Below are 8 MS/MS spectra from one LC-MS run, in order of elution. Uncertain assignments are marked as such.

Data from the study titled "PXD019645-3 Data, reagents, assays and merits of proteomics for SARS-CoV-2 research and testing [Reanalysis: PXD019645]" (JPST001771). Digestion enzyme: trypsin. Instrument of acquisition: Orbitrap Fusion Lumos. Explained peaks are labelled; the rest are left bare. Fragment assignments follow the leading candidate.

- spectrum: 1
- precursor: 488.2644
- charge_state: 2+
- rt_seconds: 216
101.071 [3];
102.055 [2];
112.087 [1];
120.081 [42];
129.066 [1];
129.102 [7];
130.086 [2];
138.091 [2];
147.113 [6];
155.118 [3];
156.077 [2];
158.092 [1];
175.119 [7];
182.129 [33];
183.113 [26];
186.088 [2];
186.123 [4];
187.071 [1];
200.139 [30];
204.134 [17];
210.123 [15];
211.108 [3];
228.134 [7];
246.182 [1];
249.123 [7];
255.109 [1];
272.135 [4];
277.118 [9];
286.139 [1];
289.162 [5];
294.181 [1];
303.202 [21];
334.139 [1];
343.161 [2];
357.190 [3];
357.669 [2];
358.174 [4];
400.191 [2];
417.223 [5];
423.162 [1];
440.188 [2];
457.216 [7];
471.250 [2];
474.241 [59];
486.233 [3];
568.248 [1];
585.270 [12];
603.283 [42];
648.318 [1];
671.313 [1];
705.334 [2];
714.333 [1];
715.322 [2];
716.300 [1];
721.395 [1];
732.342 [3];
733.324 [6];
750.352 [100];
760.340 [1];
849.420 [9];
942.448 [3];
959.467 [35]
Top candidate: none found

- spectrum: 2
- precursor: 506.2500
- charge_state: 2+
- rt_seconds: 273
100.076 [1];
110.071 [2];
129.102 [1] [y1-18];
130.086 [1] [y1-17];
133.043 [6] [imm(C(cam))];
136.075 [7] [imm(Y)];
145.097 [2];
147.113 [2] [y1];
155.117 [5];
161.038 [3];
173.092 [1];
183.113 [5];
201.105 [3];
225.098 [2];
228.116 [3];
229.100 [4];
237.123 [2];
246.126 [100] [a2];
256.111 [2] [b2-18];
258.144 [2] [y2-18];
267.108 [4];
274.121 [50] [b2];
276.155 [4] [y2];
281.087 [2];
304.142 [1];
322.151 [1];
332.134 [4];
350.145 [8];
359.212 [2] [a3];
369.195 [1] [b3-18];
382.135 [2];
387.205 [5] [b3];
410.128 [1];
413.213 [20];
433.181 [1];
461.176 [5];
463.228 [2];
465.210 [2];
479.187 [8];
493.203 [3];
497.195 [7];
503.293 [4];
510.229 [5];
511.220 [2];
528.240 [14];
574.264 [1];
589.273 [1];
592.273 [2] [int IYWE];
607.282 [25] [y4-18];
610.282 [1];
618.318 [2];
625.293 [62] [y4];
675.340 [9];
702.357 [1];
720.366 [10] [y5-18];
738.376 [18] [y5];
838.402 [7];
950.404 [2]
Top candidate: LC[Carbamidomethyl]IYWEK [35%]

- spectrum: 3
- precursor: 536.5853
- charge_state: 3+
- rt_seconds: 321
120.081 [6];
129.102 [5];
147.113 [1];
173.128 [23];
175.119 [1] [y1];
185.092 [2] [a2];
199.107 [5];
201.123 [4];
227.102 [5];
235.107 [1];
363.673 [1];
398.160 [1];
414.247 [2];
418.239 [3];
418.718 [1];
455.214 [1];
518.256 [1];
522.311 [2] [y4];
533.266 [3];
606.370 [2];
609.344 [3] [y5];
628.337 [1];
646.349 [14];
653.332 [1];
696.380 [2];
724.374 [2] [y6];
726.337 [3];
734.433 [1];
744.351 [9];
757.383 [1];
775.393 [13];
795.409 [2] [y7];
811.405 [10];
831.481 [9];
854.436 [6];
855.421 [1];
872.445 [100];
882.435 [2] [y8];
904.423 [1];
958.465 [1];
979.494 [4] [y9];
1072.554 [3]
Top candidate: DPSGASNPSADSPLHR [90%]

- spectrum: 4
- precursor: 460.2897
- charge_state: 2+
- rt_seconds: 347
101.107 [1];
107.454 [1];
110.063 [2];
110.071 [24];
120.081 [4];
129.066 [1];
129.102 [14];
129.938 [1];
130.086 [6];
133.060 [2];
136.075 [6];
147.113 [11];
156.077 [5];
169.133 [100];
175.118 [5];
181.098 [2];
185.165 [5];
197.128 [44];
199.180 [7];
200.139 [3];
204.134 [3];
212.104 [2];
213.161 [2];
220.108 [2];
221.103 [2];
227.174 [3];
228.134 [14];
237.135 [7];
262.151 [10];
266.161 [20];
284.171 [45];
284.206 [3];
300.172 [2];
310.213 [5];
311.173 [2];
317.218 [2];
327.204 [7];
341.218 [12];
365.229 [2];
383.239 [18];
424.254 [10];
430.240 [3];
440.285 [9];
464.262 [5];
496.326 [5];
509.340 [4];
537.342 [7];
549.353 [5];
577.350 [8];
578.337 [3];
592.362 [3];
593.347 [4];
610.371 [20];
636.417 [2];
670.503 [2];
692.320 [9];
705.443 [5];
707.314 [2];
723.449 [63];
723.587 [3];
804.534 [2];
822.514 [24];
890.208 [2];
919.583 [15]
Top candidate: unknown

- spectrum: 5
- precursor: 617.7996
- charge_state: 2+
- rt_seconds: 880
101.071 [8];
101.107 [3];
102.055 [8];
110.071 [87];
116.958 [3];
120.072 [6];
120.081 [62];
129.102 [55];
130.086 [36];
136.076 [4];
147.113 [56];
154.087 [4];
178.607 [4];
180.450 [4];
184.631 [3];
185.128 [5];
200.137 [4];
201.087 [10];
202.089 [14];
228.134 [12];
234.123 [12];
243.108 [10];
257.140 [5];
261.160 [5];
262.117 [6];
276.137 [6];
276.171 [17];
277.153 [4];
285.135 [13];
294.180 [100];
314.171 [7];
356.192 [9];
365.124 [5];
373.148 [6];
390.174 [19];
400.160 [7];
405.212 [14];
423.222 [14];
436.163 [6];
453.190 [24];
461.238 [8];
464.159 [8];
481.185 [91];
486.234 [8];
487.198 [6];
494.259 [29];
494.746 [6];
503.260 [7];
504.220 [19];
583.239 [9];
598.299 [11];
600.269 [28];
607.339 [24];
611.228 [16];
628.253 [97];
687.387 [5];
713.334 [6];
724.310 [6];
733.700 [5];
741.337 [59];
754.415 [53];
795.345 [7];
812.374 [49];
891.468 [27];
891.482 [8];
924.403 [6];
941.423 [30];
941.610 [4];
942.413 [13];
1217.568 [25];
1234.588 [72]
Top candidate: no peptide assigned

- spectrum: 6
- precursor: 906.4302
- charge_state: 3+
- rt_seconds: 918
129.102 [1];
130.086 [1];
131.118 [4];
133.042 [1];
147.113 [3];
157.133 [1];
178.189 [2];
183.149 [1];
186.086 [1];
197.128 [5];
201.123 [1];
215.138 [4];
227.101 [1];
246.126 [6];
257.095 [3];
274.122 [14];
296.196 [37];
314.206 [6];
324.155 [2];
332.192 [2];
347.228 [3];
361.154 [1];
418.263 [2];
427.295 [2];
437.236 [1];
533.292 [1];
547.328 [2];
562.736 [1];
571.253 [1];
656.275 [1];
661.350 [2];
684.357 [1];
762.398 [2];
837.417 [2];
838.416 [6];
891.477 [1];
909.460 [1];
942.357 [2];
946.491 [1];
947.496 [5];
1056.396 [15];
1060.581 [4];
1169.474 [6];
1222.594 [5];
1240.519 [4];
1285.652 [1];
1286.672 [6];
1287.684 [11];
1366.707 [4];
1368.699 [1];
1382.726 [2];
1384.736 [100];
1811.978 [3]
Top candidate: none found

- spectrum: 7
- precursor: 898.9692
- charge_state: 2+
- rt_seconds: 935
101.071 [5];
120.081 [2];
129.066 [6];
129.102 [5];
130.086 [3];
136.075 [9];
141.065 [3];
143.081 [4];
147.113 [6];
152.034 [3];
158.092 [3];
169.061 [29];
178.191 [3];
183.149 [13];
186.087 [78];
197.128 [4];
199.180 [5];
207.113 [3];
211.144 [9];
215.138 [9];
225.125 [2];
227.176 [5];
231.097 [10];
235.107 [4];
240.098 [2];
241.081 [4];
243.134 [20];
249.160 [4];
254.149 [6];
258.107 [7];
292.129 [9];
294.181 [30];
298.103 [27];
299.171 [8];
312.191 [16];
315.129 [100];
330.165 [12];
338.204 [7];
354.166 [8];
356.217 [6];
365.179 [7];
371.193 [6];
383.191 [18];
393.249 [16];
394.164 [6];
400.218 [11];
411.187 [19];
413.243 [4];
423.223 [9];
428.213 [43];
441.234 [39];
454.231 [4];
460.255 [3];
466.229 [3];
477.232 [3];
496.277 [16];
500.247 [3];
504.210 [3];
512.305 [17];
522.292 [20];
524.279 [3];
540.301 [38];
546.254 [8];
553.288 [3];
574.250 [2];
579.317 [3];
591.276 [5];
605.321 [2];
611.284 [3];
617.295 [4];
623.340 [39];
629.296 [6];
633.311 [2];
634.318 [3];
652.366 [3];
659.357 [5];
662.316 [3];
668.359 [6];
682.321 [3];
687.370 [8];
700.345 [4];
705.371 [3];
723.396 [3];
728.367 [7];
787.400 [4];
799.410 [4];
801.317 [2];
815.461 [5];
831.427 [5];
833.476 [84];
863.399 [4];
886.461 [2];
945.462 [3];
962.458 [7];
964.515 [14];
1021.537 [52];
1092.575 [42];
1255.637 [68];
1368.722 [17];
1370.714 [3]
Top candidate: not identified

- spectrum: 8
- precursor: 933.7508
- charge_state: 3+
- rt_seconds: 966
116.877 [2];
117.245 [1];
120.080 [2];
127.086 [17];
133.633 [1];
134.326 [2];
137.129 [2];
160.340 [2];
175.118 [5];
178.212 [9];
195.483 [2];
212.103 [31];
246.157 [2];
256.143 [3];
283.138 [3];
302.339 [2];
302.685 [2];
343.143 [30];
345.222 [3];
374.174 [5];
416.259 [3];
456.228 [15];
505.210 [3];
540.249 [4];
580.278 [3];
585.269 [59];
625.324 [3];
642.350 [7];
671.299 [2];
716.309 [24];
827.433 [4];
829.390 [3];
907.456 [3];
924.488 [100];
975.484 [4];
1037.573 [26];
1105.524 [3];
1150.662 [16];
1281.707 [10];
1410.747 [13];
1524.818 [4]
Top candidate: unassigned